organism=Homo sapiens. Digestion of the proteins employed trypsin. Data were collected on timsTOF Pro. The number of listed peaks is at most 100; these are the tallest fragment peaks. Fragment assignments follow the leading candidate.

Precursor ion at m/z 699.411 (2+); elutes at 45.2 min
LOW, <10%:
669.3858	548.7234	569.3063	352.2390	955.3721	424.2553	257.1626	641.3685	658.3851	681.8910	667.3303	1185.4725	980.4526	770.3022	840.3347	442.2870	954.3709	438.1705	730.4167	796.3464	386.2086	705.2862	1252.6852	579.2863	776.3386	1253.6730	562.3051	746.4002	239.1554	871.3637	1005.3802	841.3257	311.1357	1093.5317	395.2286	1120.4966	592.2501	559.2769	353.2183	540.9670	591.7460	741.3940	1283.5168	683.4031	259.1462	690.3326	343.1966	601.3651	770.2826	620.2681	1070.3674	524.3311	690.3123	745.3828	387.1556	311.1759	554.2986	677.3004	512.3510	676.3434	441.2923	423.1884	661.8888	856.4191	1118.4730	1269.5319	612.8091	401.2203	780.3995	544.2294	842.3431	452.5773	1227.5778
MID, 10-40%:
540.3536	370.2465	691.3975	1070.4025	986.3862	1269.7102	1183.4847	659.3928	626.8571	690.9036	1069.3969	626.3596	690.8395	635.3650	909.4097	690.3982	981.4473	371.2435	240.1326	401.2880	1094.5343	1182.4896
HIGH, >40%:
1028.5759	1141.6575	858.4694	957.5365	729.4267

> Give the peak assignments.
  401.2880 y3
  658.3851 y5
  729.4267 y6
  858.4694 y7
  957.5365 y8
  1028.5759 y9
  1141.6575 y10
  1269.7102 y11
  635.3650 y11^2
  257.1626 b2
  370.2465 b3
  540.3536 b5
  669.3858 b6
  641.3685 y5-17
  1252.6852 y11-17
  626.3596 y11-18^2
  626.8571 y11-17^2
  240.1326 b2-17
  352.2390 b3-18
  353.2183 b3-17
  424.2553 b4-17
  690.3982 prec-18^2
  690.9036 prec-17^2

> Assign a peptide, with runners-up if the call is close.
KQIAVEAQEILR - high

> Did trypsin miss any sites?
1 skipped, after K1.

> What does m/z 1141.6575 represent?
What appears at m/z 1141.6575 is y10, namely the last 10 residues (IAVEAQEILR), charge 1+.